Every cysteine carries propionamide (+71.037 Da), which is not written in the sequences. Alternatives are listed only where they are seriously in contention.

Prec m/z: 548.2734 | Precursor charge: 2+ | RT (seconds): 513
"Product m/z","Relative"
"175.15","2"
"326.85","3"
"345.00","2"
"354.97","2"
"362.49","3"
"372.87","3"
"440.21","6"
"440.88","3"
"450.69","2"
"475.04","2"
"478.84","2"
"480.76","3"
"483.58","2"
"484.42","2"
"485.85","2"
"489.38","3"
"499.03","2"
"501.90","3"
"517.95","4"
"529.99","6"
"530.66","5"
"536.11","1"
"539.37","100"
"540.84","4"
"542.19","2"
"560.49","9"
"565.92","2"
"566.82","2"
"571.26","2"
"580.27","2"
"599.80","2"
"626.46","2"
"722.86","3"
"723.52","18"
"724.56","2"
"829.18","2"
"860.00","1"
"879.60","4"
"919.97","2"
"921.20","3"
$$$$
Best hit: ESGVYAEGKR
Confidence: secure, 99%
Other contenders: none in contention
Calculated mass: 1094.5356 Da; Error: -3.1 ppm; Cleavages seen: 5 of 9; Protein: Cadherin domain-containing protein (Defa_25010, A0ABQ0EBK4); Protein positions: 659-668; Taxon: Desulfovibrio falkowii
Fragment assignments: 175.15 is y1; 362.49 is y6++; 489.38 is y4; 539.37 is precursor-H2O++; 560.49 is y5; 723.52 is y6; 724.56 is y6 isotope; 879.60 is y8

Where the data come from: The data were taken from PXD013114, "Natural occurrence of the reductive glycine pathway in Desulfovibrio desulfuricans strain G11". In terms of species, the sample is from Desulfovibrio falkowii. Protease: trypsin. Spectra were recorded on LTQ Orbitrap using CID fragmentation. MS2 resolution: low (0.5 m/z tolerance).